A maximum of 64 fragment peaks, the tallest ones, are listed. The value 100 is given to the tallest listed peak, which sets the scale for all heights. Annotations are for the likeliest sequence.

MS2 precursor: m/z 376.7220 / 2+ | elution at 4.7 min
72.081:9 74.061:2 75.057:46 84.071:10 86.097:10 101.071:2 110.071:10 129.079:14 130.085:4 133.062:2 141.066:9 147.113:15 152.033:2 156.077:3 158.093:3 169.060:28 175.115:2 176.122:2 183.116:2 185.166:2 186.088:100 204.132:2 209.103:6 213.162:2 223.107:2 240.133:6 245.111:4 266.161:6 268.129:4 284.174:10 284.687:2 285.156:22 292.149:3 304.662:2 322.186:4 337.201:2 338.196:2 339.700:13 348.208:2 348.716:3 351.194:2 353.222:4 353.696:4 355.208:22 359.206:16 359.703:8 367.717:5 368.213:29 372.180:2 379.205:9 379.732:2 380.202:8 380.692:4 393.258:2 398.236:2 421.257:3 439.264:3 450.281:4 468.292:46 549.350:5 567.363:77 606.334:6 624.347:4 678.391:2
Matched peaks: 147.113 y1 | 284.174 y2 | 355.208 y3 | 468.292 y4 | 567.363 y5 | 348.208 y6++ | 186.088 b2 | 285.156 b3 | 398.236 b4 | 606.334 b6 | 130.085 y1-NH3 | 266.161 y2-H2O | 450.281 y4-H2O | 678.391 y6-NH3 | 339.700 y6-NH3++ | 169.060 b2-NH3 | 268.129 b3-NH3 | 158.093 a2 | 367.717 precursor-H2O++ | 368.213 precursor-NH3++ | 209.103 internal-AH | 322.186 internal-LAH | 421.257 internal-VLAH | 72.081 imm(V) | 86.097 imm(L/I) | 101.071 imm(Q) | 110.071 imm(H)
Possible identities: {"GQVLAHK": "confident, 99%"}
Modified residues: none | Molecular formula: C33H57N11O9 | Calculated mass: 751.4341 Da | Error: -6.1 ppm | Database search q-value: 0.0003 | Organism: Methylotuvimicrobium alcaliphilum | Observed mass: 751.429 Da | Residues the ladder does not order: none

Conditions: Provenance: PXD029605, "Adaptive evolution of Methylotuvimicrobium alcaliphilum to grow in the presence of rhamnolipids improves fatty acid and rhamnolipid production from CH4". The sample is from Methylotuvimicrobium alcaliphilum 20Z. The sample: material: cells; medium: Pi medium with methane. Enzyme: trypsin. Spectra were acquired on 6550 iFunnel Q-TOF LC/MS.